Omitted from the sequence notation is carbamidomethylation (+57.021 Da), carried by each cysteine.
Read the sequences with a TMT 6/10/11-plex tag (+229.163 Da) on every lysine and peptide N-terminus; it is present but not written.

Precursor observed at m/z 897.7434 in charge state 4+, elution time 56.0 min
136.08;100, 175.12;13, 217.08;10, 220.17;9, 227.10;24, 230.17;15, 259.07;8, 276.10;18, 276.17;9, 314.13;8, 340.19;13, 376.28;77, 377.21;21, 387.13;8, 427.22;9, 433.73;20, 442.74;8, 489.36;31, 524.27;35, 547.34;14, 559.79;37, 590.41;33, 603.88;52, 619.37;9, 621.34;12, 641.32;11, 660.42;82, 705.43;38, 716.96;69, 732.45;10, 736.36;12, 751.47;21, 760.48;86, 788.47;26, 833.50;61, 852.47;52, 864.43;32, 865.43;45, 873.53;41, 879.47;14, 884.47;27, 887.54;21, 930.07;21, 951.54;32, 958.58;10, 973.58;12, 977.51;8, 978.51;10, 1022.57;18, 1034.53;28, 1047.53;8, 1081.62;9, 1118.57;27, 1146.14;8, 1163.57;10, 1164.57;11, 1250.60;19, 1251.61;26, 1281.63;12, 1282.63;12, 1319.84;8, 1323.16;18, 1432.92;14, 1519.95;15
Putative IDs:
1. KYETLLLLSPELSSEEM[Oxidation]QAVM[Oxidation]DTLK (confidence 99%)
Calculated mass: 3586.9334 Da
Mass error: +3.1 ppm
Backbone bonds with an ion: 17 of 24
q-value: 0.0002
Protein: Small ribosomal subunit protein bS6 (rpsF, A0A6P1ZKC4)
Location: 3-27
Neutral mass: 3586.944 Da
Residues the ladder does not order: K1-L5, P10-E11, S14-E15, M17-Q18
Peaks accounted for:
- imm(Y), 136.08
- int SE, 217.08
- int PE, 227.10
- tag ion, 230.17
- int M[Oxidation]Q, 276.10
- int SPE, 314.13
- int PEL, 340.19
- y1, 376.28
- int LSPE, 427.22
- y2, 489.36
- b5++, 547.34
- y3, 590.41
- b6++, 603.88
- b7++, 660.42
- y4, 705.43
- b8++, 716.96
- b9-H2O++, 751.47
- b9++, 760.48
- y5-CH4SO, 788.47
- y5, 852.47
- b11++, 873.53
- y6-CH4SO, 887.54
- b12++, 930.07
- y6, 951.54
- y7-CH4SO, 958.58
- b13++, 973.58
- y7, 1022.57
- b15++, 1081.62
- b16++, 1146.14
- b7, 1319.84
- b8, 1432.92
- b9, 1519.95

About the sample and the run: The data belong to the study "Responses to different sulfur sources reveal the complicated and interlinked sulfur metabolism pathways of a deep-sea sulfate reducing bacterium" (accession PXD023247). Sample source (organism): Oceanidesulfovibrio marinus. Sample conditions: run type: fraction series; strain: CS1; material: cells. For digestion, trypsin was used. Mass spectrometer: Q Exactive Plus. Fragmentation method: HCD.